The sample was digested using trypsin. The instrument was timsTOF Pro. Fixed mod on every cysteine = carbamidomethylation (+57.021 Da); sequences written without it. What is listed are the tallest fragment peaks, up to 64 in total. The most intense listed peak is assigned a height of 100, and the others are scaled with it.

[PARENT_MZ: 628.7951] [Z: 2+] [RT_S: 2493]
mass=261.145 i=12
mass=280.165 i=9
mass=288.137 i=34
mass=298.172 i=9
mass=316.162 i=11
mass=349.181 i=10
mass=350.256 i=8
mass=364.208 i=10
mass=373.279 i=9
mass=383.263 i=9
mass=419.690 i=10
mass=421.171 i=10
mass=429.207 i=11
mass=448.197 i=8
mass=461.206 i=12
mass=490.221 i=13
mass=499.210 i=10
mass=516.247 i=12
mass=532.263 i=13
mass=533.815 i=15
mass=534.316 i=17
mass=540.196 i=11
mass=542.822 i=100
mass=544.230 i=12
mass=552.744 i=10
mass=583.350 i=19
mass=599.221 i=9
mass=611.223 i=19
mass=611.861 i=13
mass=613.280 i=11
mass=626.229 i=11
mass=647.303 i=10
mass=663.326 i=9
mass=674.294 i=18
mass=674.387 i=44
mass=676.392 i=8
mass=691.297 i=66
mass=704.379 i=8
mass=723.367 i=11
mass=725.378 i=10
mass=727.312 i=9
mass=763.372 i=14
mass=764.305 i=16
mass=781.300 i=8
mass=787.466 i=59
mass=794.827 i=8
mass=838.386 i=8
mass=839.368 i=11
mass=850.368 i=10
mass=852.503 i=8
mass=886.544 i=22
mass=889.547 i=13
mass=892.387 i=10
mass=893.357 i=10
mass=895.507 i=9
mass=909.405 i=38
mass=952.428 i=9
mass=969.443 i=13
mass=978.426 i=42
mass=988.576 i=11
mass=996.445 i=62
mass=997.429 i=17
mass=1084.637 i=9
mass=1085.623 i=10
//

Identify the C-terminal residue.
The residue is glutamate (E).

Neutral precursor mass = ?
1255.576 Da, obtained as 2 × (m/z − 1.00728).

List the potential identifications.
KADNDFFASLE
Reliability: 0.98

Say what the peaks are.
691.297 [b6]; 996.445 [b9]; 978.426 [b9-H2O]; 909.405 [b8]; 261.145 [y2]; 544.230 [b5]; 429.207 [b4]; 892.387 [b8-NH3]; 419.690 [b7(2+)]; 838.386 [b7]

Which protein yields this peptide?
TolA protein (tolA, A0A0H3CD06), residues 121 to 131.

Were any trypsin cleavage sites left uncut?
The peptide has 1, after K1.